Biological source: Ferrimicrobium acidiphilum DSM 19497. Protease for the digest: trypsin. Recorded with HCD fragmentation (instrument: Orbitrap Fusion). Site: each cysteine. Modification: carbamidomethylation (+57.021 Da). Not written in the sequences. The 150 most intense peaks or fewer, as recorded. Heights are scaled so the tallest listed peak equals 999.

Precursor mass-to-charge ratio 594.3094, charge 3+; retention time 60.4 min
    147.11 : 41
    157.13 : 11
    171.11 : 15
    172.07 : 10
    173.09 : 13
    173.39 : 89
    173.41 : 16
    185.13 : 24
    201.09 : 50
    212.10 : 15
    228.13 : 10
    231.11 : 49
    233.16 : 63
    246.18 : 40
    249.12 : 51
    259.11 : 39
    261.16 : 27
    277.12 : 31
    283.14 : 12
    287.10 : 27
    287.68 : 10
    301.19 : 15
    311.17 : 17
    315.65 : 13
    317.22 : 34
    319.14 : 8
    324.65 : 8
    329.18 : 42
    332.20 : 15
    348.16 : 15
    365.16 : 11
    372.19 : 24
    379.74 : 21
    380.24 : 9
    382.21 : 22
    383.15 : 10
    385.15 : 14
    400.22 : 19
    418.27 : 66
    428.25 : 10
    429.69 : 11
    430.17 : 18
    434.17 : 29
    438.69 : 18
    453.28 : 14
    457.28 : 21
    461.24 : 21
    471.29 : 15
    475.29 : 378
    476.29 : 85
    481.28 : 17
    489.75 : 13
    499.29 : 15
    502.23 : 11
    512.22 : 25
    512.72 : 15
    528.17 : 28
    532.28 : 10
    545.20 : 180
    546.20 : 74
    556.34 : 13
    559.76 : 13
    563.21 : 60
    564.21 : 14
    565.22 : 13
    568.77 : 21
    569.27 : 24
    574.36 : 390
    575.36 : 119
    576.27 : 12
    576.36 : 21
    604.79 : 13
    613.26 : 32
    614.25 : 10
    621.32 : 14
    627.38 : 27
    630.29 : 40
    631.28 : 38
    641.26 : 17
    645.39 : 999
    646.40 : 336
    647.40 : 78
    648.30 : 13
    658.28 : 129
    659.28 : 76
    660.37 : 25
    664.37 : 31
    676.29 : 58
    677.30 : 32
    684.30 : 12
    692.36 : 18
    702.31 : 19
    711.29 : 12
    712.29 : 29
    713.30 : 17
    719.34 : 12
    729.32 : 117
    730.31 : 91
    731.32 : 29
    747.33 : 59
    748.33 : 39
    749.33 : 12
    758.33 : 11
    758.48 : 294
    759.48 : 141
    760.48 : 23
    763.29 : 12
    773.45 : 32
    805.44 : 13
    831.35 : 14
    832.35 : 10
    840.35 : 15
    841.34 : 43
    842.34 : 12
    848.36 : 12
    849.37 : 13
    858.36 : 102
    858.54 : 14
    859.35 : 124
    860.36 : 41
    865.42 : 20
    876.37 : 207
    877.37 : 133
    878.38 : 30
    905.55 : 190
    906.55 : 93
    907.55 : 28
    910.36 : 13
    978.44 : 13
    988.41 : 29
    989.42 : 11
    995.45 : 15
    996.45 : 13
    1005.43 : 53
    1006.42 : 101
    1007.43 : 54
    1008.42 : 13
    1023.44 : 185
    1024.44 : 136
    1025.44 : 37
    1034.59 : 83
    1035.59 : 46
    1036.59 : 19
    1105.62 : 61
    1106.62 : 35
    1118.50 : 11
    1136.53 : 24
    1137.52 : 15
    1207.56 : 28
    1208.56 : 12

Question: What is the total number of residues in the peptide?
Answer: Residues: 17.

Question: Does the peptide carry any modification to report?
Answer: No.

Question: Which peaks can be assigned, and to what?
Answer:
147.11	y1+
246.18	y2+
317.22	y3+
418.27	y4+
475.29	y5+
574.36	y6+
287.68	y6++
645.39	y7+
758.48	y8+
379.74	y8++
905.55	y9+
453.28	y9++
1034.59	y10+
1105.62	y11+
277.12	b2+
563.21	b5+
676.29	b6+
747.33	b7+
876.37	b8+
1023.44	b9+
1136.53	b10+
1207.56	b11+
457.28	y5-H2O+
556.34	y6-H2O+
627.38	y7-H2O+
259.11	b2-H2O+
430.17	b4-H2O+
545.20	b5-H2O+
658.28	b6-H2O+
729.32	b7-H2O+
730.31	b7-NH3+
858.36	b8-H2O+
859.35	b8-NH3+
1005.43	b9-H2O+
1006.42	b9-NH3+
249.12	a2+
648.30	a6+
719.34	a7+
995.45	a9+
157.13	internal IA-CO
171.11	internal AV
172.07	internal GN
173.09	internal TA
185.13	internal IA
201.09	internal AE
228.13	internal AVG
233.16	internal FI-CO
261.16	internal FI
287.10	internal GND
319.14	internal FGN
329.18	internal AVGT
332.20	internal FIA
348.16	internal AEF
434.17	internal FGND
461.24	internal IAEF
380.24	y8++ isotope
476.29	y5+ isotope
564.21	b5+ isotope
575.36	y6+ isotope
576.36	y6+ 2nd isotope
646.40	y7+ isotope
647.40	y7+ 2nd isotope
677.30	b6+ isotope
731.32	b7-NH3+ isotope
748.33	b7+ isotope
749.33	b7+ 2nd isotope
759.48	y8+ isotope
760.48	y8+ 2nd isotope
860.36	b8-NH3+ isotope
877.37	b8+ isotope
878.38	b8+ 2nd isotope
906.55	y9+ isotope
907.55	y9+ 2nd isotope
996.45	a9+ isotope
1007.43	b9-NH3+ isotope
1008.42	b9-NH3+ 2nd isotope
1024.44	b9+ isotope
1025.44	b9+ 2nd isotope
1035.59	y10+ isotope
1036.59	y10+ 2nd isotope
1106.62	y11+ isotope
1208.56	b11+ isotope

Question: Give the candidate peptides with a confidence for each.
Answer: EFGNDIAEFIAVGTAVK
Certainty: 99%
Looks chimeric with: HFIPPDSALLAGVSSSGK [z=3] - y7+ 621.32, y8+ 692.36, y9+ 805.44, b8+ 865.42